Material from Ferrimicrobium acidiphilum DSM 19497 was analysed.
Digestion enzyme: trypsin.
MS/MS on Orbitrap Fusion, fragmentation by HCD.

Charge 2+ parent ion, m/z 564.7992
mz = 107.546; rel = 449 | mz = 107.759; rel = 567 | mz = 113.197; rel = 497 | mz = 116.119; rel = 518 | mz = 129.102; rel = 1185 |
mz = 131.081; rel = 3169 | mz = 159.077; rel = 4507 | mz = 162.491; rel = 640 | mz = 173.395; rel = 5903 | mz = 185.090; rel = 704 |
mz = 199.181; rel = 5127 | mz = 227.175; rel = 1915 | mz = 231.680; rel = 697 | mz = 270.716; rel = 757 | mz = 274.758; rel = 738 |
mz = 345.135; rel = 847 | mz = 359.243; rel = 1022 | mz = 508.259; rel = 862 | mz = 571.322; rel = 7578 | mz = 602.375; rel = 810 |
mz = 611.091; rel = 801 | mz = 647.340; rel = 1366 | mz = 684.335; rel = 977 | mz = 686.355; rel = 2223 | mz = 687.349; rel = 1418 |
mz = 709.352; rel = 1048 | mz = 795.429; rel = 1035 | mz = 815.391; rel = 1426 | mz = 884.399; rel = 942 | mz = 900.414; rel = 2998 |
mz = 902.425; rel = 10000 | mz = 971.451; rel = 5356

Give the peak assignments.
y3 = 359.243 | y5 = 571.322 | y6 = 686.355 | y7 = 815.391 | y8 = 902.425 | y9++ = 508.259 | b2 = 227.175 | a2 = 199.181

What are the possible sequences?
1. LLSEDPDLAR (very high)

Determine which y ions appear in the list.
y3, y5, y6, y7, y8 and y9.